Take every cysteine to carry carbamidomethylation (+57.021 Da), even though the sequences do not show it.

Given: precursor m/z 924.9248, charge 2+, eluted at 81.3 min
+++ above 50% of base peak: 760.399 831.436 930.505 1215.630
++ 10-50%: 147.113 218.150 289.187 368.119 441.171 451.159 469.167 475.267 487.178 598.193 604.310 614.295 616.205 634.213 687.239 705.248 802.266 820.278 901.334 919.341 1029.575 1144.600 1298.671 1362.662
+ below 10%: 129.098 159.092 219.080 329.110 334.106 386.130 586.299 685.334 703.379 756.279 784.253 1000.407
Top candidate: SN[-17.0265]GSGTM[+15.9949]ADVVAGVEWAAK
Estimated confidence: 0.70
Also possible: -
Observed mass: 1847.835 Da
Interpreted peaks: 831.44 (y8), 930.51 (y9), 760.40 (y7), 1215.63 (y12), 1144.60 (y11), 469.17 (b6-H2O), 616.21 (b7-H2O), 1029.58 (y10), 604.31 (y5), 802.27 (b9-H2O), 475.27 (y4), 289.19 (y3), 820.28 (b9), 487.18 (b6), 901.33 (b10-H2O), 1362.66 (y13), 218.15 (y2), 919.34 (b10), 1298.67 (y13-CH4SO), 368.12 (b5-H2O), 687.24 (b8-H2O), 147.11 (y1), 705.25 (b8), 634.21 (b7), 586.30 (y5-H2O), 386.13 (b5), 703.38 (y6), 334.11 (int(M[+15.9949]AD)), 1000.41 (b11-H2O), 159.09 (imm(W)), 329.11 (b4), 756.28 (b9-CH4SO), 219.08 (int(M[+15.9949]A))

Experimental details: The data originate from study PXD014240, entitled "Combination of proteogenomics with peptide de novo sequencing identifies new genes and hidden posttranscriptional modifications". The sample analysed here came from Sordaria macrospora. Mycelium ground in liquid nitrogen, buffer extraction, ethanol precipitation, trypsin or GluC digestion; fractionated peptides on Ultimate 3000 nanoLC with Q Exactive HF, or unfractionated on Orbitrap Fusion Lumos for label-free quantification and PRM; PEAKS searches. Conditions of this sample: strain: R19027 (wild type); genotype: wild type; genome: PRJNA391581; material: mycelium; time: 7 days; medium: BMM liquid medium; method: trypsin digestion, pH 8. Proteins were digested with trypsin.